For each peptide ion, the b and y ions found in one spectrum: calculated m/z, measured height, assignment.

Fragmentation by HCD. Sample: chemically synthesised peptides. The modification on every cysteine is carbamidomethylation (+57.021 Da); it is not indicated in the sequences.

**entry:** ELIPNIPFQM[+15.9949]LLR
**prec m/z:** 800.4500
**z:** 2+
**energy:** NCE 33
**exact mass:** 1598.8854
Mass	Abundance	annotation
175.119	89	y1
243.134	646	b2
288.203	38	y2
356.218	45	b3
401.287	27	y3
412.228	7	y6++
460.755	130	y7++
517.297	60	y8++
548.323	23	y4
567.314	54	b5
574.318	8	y9++
622.845	243	y10++
676.381	35	y5
679.387	17	y11++
680.398	36	b6
823.449	61	y6
920.502	999	y7
1033.586	95	y8
1147.629	49	y9
1244.682	358	y10

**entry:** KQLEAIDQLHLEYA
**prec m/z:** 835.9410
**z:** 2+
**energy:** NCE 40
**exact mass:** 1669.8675
Mass	Abundance	annotation
253.118	895	y2
257.161	999	b2
370.245	621	b3
382.161	49	y3
399.721	102	b7++
495.245	104	y4
499.287	294	b4
570.325	445	b5
588.822	282	b10++
632.304	623	y5
683.409	478	b6
745.388	68	y6
798.436	528	b7
926.494	571	b8
1039.578	683	b9
1176.637	45	b10

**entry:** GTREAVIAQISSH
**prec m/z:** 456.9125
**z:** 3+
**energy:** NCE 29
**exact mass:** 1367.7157
Mass	Abundance	annotation
156.077	999	y1
159.076	39	b2
243.109	236	y2
286.145	29	y5++
307.666	33	b6++
315.178	26	b3
321.664	47	y6++
330.141	433	y3
364.208	35	b7++
399.727	34	b8++
443.225	405	y4
444.220	85	b4
515.257	165	b5
571.283	334	y5
614.326	954	b6
642.321	418	y6
727.410	394	b7
755.405	66	y7
798.447	125	b8
926.505	91	b9

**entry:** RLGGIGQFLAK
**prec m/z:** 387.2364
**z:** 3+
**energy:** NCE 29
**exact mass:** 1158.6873
Mass	Abundance	annotation
147.113	136	y1
218.150	197	y2
239.655	14	y4++
249.163	8	b5++
270.192	12	b2
277.674	11	b6++
327.214	45	b3
331.234	106	y3
332.195	18	y6++
384.235	999	b4
478.302	270	y4
497.319	253	b5
554.341	126	b6
606.361	40	y5
663.382	304	y6
682.399	108	b7
829.468	20	b8

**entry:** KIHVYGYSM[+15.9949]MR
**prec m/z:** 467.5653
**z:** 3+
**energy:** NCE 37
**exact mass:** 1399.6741
Mass	Abundance	annotation
175.119	999	y1
227.101	57	y3++
242.186	95	b2
270.617	48	y4++
379.245	995	b3
453.195	549	y3
478.314	415	b4
540.227	976	y4
698.398	134	b6
703.290	206	y5
760.312	295	y6
923.375	173	y7

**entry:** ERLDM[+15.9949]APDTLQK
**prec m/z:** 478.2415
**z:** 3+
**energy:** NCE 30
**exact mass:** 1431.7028
Mass	Abundance	annotation
147.113	195	y1
257.635	27	b4++
275.171	123	y2
286.151	29	b2
331.152	148	b5++
351.195	578	y6++
388.255	65	y3
399.235	74	b3
489.303	184	y4
514.262	586	b4
604.330	244	y5
661.297	620	b5
701.383	999	y6
732.334	285	b6
772.420	94	y7

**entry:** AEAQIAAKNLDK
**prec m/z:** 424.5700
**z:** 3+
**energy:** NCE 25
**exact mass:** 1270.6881
Mass	Abundance	annotation
147.113	52	y1
201.087	250	b2
262.140	30	y2
272.124	16	b3
309.184	3	y5++
344.703	18	y6++
375.224	9	y3
380.222	50	y7++
400.183	11	b4
436.764	109	y8++
489.267	31	y4
500.793	70	y9++
513.267	11	b5
536.311	999	y10++
584.304	5	b6
600.833	300	y11++
617.362	33	y5
688.399	86	y6
759.436	195	y7
872.520	147	y8
1000.579	4	y9

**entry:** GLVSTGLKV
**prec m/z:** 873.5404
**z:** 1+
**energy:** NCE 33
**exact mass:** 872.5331
Mass	Abundance	annotation
171.113	308	b2
246.181	999	y2
270.181	367	b3
357.213	126	b4
359.265	201	y3
416.287	479	y4
458.261	119	b5
515.282	403	b6
517.334	452	y5
604.366	747	y6
628.366	232	b7
703.435	236	y7
756.461	63	b8
816.519	30	y8

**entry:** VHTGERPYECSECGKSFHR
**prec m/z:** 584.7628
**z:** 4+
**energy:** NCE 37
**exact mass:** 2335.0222
Mass	Abundance	annotation
175.119	682	y1
237.135	999	b2
312.178	184	y2
366.201	111	y6++
446.216	192	y7++
459.246	288	y3
535.257	84	b9++
546.278	992	y4
604.935	71	y14+++
666.956	187	y16+++
674.373	176	y5
700.639	425	y17+++
731.395	558	y6
891.425	498	y7
1020.468	139	y8
1107.500	80	y9